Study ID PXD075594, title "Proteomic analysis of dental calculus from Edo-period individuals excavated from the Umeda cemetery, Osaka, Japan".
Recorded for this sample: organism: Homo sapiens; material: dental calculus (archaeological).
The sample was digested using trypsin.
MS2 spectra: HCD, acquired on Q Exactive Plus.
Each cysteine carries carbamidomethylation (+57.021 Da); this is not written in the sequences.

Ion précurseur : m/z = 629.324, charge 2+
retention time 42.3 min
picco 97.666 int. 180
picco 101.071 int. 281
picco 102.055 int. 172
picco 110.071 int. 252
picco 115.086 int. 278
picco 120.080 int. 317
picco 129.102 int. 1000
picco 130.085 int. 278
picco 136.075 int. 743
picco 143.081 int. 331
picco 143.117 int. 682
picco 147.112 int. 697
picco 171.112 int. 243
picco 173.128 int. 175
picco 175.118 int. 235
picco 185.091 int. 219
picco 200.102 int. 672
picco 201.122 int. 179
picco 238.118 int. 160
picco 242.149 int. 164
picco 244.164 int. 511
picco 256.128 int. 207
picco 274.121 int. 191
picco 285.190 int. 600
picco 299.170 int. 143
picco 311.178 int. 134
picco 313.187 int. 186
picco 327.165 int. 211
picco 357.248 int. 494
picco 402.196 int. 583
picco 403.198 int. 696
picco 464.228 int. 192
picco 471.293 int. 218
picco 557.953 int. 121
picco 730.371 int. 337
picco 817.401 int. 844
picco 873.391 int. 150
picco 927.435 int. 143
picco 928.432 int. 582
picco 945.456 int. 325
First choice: AAGIQSGSDNPLK, very high
Modified residues: none; Molecular formula: C52H88N16O20; Order not fixed by the main ion series: G7-D9, P11-L12
Matched peaks:
picco 97.666 int. 180 unassigned
picco 101.071 int. 281 Imm-Q
picco 102.055 int. 172 unassigned
picco 110.071 int. 252 unassigned
picco 115.086 int. 278 a2
picco 120.080 int. 317 unassigned
picco 129.102 int. 1000 y1-H2O
picco 130.085 int. 278 y1-NH3
picco 136.075 int. 743 unassigned
picco 143.081 int. 331 b2
picco 143.117 int. 682 unassigned
picco 147.112 int. 697 y1
picco 171.112 int. 243 unassigned
picco 173.128 int. 175 unassigned
picco 175.118 int. 235 unassigned
picco 185.091 int. 219 unassigned
picco 200.102 int. 672 b3
picco 201.122 int. 179 unassigned
picco 238.118 int. 160 unassigned
picco 242.149 int. 164 internal AGI
picco 244.164 int. 511 unassigned
picco 256.128 int. 207 unassigned
picco 274.121 int. 191 unassigned
picco 285.190 int. 600 a4
picco 299.170 int. 143 internal GIQ
picco 311.178 int. 134 unassigned
picco 313.187 int. 186 b4
picco 327.165 int. 211 unassigned
picco 357.248 int. 494 y3
picco 402.196 int. 583 unassigned
picco 403.198 int. 696 unassigned
picco 464.228 int. 192 y9-H2O(2+)
picco 471.293 int. 218 y4
picco 557.953 int. 121 unassigned
picco 730.371 int. 337 y7
picco 817.401 int. 844 y8
picco 873.391 int. 150 unassigned
picco 927.435 int. 143 unassigned
picco 928.432 int. 582 y9-NH3
picco 945.456 int. 325 y9